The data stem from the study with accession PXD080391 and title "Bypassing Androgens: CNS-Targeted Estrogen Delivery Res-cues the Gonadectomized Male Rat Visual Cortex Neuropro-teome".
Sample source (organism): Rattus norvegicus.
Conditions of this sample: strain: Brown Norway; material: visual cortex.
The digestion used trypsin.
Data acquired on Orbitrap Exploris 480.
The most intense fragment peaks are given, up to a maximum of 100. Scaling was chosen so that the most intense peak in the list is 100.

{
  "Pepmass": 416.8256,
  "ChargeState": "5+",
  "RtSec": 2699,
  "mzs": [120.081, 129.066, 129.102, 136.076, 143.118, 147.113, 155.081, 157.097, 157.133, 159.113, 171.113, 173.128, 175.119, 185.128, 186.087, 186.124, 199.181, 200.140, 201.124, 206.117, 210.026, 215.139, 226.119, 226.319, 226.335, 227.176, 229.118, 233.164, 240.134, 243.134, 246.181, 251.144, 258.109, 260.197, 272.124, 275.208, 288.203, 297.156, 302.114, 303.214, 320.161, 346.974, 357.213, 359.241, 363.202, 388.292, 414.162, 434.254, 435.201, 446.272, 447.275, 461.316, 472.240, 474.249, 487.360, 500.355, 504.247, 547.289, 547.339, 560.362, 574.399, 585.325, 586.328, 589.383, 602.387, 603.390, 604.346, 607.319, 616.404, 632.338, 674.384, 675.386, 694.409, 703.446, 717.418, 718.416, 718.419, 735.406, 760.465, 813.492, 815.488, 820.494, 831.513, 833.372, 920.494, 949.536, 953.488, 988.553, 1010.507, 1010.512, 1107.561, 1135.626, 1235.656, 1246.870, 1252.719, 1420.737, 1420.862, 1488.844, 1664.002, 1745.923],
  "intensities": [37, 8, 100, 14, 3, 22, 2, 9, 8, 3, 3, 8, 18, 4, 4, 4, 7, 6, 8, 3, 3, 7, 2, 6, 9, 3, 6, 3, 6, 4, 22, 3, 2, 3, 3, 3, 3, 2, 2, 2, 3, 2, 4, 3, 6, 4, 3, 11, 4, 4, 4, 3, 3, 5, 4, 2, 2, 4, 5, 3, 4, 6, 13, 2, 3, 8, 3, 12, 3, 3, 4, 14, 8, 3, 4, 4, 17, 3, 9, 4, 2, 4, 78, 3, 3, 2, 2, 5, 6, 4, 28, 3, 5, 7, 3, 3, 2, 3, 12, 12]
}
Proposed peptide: AKYPSLGQKPGGSDFLMKR 99%
Mods: none; Calculated monoisotopic mass: 2079.0935 Da; Mass error: -0.9 ppm; Matched intensity: 21%; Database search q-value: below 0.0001; Neutral mass: 2079.092 Da
Explained peaks: immonium F at 120.081 | immonium Y at 136.076 | y1+ at 175.119 | b2+ at 200.140 | y2+ at 303.214 | b3+ at 363.202 | internal-PGGSD at 414.162 | y3+ at 434.254 | y13+++ at 474.249 | b5+ at 547.289 | y4+ at 547.339 | y5+ at 694.409 | y8+ at 953.488 | y9+ at 1010.507 | y10+ at 1107.561 | y11+ at 1235.656 | y13+ at 1420.737
Probable second peptide in the scan: GVDLSLAR, charge 2, m/z 415.74; its peaks: b2+ at 157.097 | b3+ at 272.124 | y3+ at 359.241 | y4+ at 446.272 | b5+ at 472.240 | b6+ at 585.325 | y6+ at 674.384